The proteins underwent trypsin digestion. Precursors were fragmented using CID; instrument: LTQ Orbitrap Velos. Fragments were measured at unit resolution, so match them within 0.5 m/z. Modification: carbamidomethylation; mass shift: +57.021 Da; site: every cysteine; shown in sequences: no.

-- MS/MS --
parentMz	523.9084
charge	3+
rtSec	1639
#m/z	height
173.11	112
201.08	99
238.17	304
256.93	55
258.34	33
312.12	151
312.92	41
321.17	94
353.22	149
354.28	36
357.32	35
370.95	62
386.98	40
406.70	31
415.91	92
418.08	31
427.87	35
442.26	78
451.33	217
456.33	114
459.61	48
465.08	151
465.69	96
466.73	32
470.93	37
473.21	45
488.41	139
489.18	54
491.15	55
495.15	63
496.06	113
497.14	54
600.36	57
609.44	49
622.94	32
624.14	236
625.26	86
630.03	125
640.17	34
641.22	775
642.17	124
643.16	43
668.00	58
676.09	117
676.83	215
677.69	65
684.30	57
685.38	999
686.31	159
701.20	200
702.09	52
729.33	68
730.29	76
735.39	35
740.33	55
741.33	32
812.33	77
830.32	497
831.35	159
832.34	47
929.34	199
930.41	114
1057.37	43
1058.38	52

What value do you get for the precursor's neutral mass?
1568.703 Da; that is (m/z − 1.00728) times 3.

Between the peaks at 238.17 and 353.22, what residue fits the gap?
A difference of 115.05 is observed; it matches aspartate (D), residue mass 115.03.

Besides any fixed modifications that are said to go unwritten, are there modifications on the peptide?
Yes. On the peptide: a heavy SILAC label on R13.

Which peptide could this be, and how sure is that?
1) TVYHAEEVQCDGR(+6), almost certain

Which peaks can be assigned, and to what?
m/z 238.17: y2
m/z 353.22: y3
m/z 641.22: y5
m/z 321.17: y5^2+
m/z 740.33: y6
m/z 685.38: y11^2+
m/z 201.08: b2
m/z 701.20: b6
m/z 830.32: b7
m/z 415.91: b7^2+
m/z 929.34: b8
m/z 465.08: b8^2+
m/z 1057.37: b9
m/z 609.44: b10^2+
m/z 495.15: y4-18
m/z 496.06: y4-17
m/z 624.14: y5-17
m/z 812.33: b7-18
m/z 456.33: b8-18^2+
m/z 173.11: a2
m/z 473.21: a4
m/z 354.28: y3 isotope
m/z 625.26: y5-17 isotope
m/z 642.17: y5 isotope
m/z 702.09: b6 isotope
m/z 741.33: y6 isotope
m/z 831.35: b7 isotope
m/z 930.41: b8 isotope

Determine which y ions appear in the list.
y2, y3, y5, y6 and y11.

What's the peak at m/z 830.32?
The peak at m/z 830.32 comes from b7, that is, the first 7 residues (TVYHAEE), charge 1+.

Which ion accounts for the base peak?
Ion: y11^2+. m/z: 685.38. Corresponds to the last 11 residues (YHAEEVQCDGR), charge 2+.

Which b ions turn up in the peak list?
b2, b6, b7, b8, b9 and b10.